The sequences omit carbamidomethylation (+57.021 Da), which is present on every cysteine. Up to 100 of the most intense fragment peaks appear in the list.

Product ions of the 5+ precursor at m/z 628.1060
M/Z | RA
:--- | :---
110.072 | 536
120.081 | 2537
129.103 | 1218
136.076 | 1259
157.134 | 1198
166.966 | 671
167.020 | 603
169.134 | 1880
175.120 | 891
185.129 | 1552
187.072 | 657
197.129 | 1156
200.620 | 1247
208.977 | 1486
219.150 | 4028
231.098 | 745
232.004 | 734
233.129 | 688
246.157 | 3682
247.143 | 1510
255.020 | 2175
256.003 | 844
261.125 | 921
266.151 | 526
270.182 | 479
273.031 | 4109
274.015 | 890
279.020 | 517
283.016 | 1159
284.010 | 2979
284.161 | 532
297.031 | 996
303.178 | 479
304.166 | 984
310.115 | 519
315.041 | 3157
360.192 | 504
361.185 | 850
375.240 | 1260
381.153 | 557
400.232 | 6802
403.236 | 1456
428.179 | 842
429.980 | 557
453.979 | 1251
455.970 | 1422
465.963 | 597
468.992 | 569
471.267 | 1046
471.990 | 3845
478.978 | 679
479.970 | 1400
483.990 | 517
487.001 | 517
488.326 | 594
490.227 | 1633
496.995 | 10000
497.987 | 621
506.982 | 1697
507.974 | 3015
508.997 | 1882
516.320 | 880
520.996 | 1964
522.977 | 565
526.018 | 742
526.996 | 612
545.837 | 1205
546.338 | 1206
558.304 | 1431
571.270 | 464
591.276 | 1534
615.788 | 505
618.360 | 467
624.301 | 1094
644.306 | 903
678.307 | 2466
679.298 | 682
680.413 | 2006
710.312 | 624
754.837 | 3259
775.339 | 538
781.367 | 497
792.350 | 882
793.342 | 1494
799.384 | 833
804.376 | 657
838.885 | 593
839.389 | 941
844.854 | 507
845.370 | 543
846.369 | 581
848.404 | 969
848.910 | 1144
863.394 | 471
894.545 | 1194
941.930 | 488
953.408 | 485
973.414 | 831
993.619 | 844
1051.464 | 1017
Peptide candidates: {"FVGVIPQYHSSVN[Deamidated]SAGSSAPVSTANSTEDAR": 0.55, "FVGVIPQ[Deamidated]YHSSVNSAGSSAPVSTANSTEDAR": 0.25, "FVGVIPQYHSSVNSAGSSAPVSTANSTEDAR isolated at M+1": 0.10}
Taxon: Homo sapiens
Measured neutral mass: 3135.494 Da
Peak assignments (top candidate):
175.120: y1 +R
246.157: y2 +A
361.185: y3 +D
490.227: y4 +E
591.276: y5 +T
678.307: y6 +S
792.350: y7 +N
863.394: y8 +A
1051.464: y10 +ST
624.301: y12^2 +PV
247.143: b2 +FV
304.166: b3 +G
403.236: b4 +V
516.320: b5 +I
845.370: y8-18
846.369: y8-17
615.788: y12-17^2
219.150: a2
375.240: a4
488.326: a5
266.151: internal PVS-18
270.182: internal GVI
284.161: internal PVS
110.072: immonium H
120.081: immonium F
136.076: immonium Y

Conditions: The sample is from Homo sapiens. Protein digestion was performed with trypsin. The technique used to fragment the peptides was HCD.